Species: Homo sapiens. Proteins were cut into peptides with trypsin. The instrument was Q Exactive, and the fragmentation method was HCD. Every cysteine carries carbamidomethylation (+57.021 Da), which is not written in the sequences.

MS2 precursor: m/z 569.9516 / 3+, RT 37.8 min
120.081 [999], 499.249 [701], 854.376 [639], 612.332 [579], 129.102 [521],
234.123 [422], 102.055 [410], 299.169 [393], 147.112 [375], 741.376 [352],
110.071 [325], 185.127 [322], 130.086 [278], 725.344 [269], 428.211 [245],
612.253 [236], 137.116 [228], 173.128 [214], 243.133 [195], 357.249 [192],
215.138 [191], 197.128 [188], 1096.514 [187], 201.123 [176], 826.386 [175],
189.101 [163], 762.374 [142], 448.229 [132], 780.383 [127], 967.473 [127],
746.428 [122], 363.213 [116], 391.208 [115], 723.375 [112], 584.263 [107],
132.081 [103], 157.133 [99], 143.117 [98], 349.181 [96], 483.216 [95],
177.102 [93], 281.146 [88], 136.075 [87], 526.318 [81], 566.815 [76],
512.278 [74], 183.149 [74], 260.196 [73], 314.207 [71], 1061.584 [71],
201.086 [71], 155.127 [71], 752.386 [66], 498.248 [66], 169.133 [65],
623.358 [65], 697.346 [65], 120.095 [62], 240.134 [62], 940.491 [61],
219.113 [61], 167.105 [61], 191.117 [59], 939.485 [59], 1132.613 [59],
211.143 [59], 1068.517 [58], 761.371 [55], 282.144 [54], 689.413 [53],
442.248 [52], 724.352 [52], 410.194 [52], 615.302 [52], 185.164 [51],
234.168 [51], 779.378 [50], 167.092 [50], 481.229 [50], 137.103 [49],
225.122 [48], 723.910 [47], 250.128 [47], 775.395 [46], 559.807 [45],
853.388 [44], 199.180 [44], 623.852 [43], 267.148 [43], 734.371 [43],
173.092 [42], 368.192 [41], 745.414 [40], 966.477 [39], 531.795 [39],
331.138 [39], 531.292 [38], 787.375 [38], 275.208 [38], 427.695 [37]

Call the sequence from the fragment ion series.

Since the precursor at m/z 569.9516 has charge 3+, its neutral mass is 1706.833 Da.

y fragments, read from the C-terminus, starting with one water and one proton (19.018):
y1 185.127: +166.109 = R(+10.01)
y2 299.169: +114.042 = N
y3 428.211: +129.042 = E
y4 499.249: +71.038 = A
y5 612.332: +113.083 = L/I
y6 741.376: +129.044 = E
From the last y ion to the whole peptide (MH+): 966.46 = an unassigned stretch

b series (read from the N-terminus; start 1.007, a proton):
b? 368.192: +367.185 = an unassigned stretch
b? 483.216: +115.024 = D
b? 612.253: +129.037 = E
b? 725.344: +113.091 = L/I
b? 854.376: +129.032 = E
b? 967.473: +113.097 = L/I
b? 1096.514: +129.041 = E

From these steps alone: {367.185}DELELELAENR[Label:13C(6)15N(4)]. Each L may be isoleucine.

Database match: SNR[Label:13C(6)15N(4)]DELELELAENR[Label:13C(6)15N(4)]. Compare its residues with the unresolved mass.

The gap of 367.185 is SNR[Label:13C(6)15N(4)], calculated 367.184.
The peptide's calculated mass is 1706.834 Da.

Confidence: 0.99
What each peak is: 102.055: imm. E; 185.127: y1; 250.128: y4++; 282.144: y2-NH3; 299.169: y2; 368.192: b3; 427.695: b7++; 428.211: y3; 483.216: b4; 499.249: y4; 584.263: a5; 612.253: b5; 612.332: y5; 697.346: a6; 723.375: y6-H2O; 724.352: y6-NH3; 725.344: b6; 741.376: y6; 826.386: a7; 854.376: b7; 966.477: y8-NH3; 967.473: b8; 1068.517: a9; 1096.514: b9